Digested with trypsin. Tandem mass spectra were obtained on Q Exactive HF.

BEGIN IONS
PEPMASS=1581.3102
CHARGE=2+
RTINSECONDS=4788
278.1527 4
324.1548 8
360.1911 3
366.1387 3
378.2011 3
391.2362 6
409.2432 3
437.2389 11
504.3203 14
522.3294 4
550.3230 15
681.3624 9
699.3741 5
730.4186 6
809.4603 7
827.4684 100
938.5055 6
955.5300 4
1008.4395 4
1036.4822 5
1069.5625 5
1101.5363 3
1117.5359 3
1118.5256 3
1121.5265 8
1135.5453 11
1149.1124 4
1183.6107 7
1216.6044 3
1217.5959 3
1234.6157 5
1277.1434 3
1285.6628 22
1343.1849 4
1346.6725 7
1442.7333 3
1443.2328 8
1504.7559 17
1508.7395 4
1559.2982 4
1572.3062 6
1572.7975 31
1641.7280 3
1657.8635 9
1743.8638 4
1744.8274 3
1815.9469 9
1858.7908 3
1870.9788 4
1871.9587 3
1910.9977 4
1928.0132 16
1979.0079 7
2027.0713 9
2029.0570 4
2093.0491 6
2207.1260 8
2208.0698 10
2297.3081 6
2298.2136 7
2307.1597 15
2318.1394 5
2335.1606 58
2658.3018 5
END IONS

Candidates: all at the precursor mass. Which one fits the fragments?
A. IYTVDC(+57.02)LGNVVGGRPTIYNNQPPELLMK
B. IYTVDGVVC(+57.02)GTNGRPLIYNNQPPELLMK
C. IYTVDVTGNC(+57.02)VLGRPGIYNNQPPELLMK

Which one? A, IYTVDC(+57.02)LGNVVGGRPTIYNNQPPELLMK.

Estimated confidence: high
Matched peaks:
| m/z | ion |
|---|---|
| 278.1527 | y2 |
| 324.1548 | internal PPE |
| 360.1911 | b3-H2O |
| 378.2011 | b3 |
| 391.2362 | y3 |
| 437.2389 | internal PPEL |
| 504.3203 | y4 |
| 550.3230 | internal PPELL |
| 681.3624 | internal PPELLM |
| 730.4186 | y6 |
| 809.4603 | y7-H2O |
| 827.4684 | y7 |
| 938.5055 | y8-NH3 |
| 955.5300 | y8 |
| 1036.4822 | b9 |
| 1069.5625 | y9 |
| 1117.5359 | b10-H2O |
| 1118.5256 | b10-NH3 |
| 1135.5453 | b10 |
| 1149.1124 | y21++ |
| 1183.6107 | y10 |
| 1216.6044 | b22++ |
| 1217.5959 | b11-NH3 |
| 1234.6157 | b11 |
| 1277.1434 | y23-NH3++ |
| 1285.6628 | y23++ |
| 1343.1849 | y24++ |
| 1346.6725 | y11 |
| 1442.7333 | b26++ |
| 1443.2328 | y26++ |
| 1504.7559 | b14 |
| 1572.3062 | precursor-H2O++ |
| 1572.7975 | precursor-NH3++ |
| 1657.8635 | y14 |
| 1815.9469 | b17 |
| 1870.9788 | y16 |
| 1910.9977 | y17-NH3 |
| 1928.0132 | y17 |
| 1979.0079 | b18 |
| 2027.0713 | y18 |
| 2093.0491 | b19 |
| 2307.1597 | a21 |
| 2318.1394 | b21-NH3 |
| 2335.1606 | b21 |
| 2658.3018 | b24 |